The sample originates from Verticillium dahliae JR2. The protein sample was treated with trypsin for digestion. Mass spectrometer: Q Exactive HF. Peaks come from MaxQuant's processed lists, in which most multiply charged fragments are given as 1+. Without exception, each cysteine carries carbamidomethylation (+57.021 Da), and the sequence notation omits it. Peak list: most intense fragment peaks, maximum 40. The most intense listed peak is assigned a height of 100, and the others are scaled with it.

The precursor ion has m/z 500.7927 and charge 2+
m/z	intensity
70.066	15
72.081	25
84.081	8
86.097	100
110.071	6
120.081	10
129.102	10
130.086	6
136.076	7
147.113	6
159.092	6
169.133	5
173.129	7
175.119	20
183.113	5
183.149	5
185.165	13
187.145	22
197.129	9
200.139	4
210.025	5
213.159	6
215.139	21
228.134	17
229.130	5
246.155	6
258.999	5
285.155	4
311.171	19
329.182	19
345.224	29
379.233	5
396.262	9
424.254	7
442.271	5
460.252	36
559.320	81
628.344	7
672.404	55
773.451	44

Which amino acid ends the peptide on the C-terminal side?
That is arginine (R).

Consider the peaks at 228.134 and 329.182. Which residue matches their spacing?
Gap of 101.048 observed, consistent with residue mass 101.048 for threonine (T).

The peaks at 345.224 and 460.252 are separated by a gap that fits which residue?
A residue mass of 115.027, that of aspartate (D), matches the observed gap of 115.028.

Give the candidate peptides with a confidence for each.
#1 GGLTLVDVAR (prob. 0.99)

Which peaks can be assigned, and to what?
  175.119 y1 +R
  246.155 y2 +A
  345.224 y3 +V
  460.252 y4 +D
  559.320 y5 +V
  672.404 y6 +L
  773.451 y7 +T
  228.134 b3 +GGL
  329.182 b4 +T
  229.130 y2-NH3
  311.171 b4-H2O
  424.254 b5-H2O
  200.139 a3
  185.165 LV-CO internal
  187.145 LT-CO internal
  197.129 LT-H2O internal
  213.159 LV internal
  215.139 LT internal
  72.081 Imm-V
  86.097 Imm-L/I

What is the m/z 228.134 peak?
The ion b3 gives the peak at m/z 228.134; it corresponds to the first 3 residues (GGL), charge 1+.

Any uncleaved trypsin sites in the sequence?
There are none.

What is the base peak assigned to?
Peak m/z 86.097 -> Imm-L/I: the immonium ion of leucine or isoleucine.

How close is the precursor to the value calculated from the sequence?
The computed m/z is 500.7929; the error is therefore -0.4 ppm.